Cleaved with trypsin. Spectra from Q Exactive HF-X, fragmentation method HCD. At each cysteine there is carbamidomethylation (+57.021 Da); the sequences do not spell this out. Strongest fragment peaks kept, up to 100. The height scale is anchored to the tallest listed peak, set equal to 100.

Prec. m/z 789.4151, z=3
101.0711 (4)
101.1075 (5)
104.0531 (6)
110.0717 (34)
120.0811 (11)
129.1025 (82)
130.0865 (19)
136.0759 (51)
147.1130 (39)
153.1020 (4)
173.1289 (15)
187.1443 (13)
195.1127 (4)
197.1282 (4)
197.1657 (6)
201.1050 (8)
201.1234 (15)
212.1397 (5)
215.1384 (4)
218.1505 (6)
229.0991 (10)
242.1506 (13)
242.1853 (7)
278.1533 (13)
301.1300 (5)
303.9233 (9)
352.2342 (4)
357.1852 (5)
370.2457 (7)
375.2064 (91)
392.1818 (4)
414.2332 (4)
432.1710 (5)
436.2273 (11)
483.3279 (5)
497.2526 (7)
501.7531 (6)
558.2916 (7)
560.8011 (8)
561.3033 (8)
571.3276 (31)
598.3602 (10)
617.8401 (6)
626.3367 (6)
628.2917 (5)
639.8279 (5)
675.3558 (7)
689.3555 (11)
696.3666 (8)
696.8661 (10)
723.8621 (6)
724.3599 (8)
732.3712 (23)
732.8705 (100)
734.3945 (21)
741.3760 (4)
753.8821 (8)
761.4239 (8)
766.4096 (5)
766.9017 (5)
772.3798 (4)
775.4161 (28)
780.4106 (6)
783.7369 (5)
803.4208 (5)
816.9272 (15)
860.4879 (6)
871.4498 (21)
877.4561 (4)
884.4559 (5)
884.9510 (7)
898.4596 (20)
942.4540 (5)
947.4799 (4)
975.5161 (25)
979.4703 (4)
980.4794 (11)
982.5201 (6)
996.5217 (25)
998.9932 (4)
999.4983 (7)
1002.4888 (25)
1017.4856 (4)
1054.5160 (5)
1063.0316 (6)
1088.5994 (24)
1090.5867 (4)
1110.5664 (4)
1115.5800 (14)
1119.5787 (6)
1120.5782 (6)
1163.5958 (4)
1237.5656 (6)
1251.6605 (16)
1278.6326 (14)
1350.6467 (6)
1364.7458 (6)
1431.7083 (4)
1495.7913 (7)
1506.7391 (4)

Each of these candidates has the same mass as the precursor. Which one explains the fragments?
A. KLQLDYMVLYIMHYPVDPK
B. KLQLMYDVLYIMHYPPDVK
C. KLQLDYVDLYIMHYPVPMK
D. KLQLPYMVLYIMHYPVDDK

C; KLQLDYVDLYIMHYPVPMK. Matching b and y ions: 13 for A, 9 for B, 38 for C and 9 for D.

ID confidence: secure
What each peak is: 101.0711 [immonium Q], 101.1075 [a1], 104.0531 [immonium M], 110.0717 [immonium H], 129.1025 [y1-H2O], 130.0865 [y1-NH3], 136.0759 [immonium Y], 147.1130 [y1], 197.1282 [internal-PV], 201.1050 [internal-PM-CO], 229.0991 [internal-PM], 242.1506 [internal-LQ], 242.1853 [b2], 278.1533 [y2], 301.1300 [internal-HY], 352.2342 [b3-H2O], 370.2457 [b3], 375.2064 [y3], 392.1818 [internal-LDY], 432.1710 [internal-MHY], 436.2273 [y7^2], 483.3279 [b4], 497.2526 [internal-HYPV], 501.7531 [y8^2], 558.2916 [y9^2], 571.3276 [y5], 598.3602 [b5], 626.3367 [b10^2], 639.8279 [y10^2], 696.3666 [y11^2], 696.8661 [y11^2 13C], 734.3945 [y6], 753.8821 [y12^2], 761.4239 [b6], 783.7369 [p-NH3^3], 803.4208 [y13^2], 816.9272 [b13^2], 860.4879 [b7], 871.4498 [y7], 884.9510 [y14^2], 898.4596 [b14^2], 942.4540 [y15^2], 975.5161 [b8], 996.5217 [b16^2], 998.9932 [y16^2], 999.4983 [y16^2 13C], 1002.4888 [y8], 1054.5160 [y17-NH3^2], 1063.0316 [y17^2], 1088.5994 [b9], 1110.5664 [b18^2], 1115.5800 [y9], 1119.5787 [y18^2], 1251.6605 [b10], 1278.6326 [y10], 1364.7458 [b11], 1495.7913 [b12], 1506.7391 [y12]